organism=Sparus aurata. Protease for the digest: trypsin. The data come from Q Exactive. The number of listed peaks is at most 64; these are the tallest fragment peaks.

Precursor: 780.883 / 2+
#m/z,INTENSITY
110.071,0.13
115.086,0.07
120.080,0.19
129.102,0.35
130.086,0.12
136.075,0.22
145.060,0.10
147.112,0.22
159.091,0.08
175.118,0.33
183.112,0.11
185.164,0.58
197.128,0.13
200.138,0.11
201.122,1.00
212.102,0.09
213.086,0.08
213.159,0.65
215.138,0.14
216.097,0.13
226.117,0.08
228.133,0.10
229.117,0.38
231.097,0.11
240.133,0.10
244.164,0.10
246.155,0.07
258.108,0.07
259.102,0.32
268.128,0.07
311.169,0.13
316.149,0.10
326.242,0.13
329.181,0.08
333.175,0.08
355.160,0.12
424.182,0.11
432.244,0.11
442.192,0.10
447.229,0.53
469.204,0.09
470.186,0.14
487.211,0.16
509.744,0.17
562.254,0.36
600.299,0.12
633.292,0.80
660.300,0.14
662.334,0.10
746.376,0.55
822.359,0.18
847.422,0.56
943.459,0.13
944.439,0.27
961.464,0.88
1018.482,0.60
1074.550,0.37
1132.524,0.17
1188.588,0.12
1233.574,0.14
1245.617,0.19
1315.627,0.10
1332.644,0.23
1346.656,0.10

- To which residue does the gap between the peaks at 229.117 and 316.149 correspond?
  Taking the difference yields 87.032, in agreement with serine (S), residue mass 87.032.

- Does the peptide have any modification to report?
  The answer is no.

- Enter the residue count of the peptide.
  A total of 15 residues.

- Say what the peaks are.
  int(SG) = 145.060, y(1) = 175.118, int(TL-H2O) = 197.128, int(NL-CO) = 200.138, a(2) = 201.122, int(TL) = 215.138, int(NT) = 216.097, int(NL) = 228.133, b(2) = 229.117, y(2) = 246.155, int(SGN) = 259.102, int(LNT-H2O) = 311.169, b(3) = 316.149, int(LNT) = 329.181, b(4)-H2O = 355.160, y(4) = 447.229, b(5)-H2O = 469.204, b(5)-NH3 = 470.186, b(5) = 487.211, y(5) = 562.254, b(6) = 600.299, y(6) = 633.292, y(7) = 746.376, y(8) = 847.422, y(9)-H2O = 943.459, y(9)-NH3 = 944.439, y(9) = 961.464, y(10) = 1074.550, y(11) = 1188.588, y(12) = 1245.617, y(13) = 1332.644

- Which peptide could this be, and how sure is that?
  DISGNLNTLADSNAR
Probability: 0.99
Looks chimeric with: IVLTNPVC(cam)TEVGEK (2+, m/z 779.91): y(1) = 147.112, b(2) = 213.159, b(3) = 326.242, y(3) = 333.175, y(4) = 432.244, y(6) = 662.334, y(7) = 822.359, y(9) = 1018.482, y(10) = 1132.524, y(11) = 1233.574, y(12) = 1346.656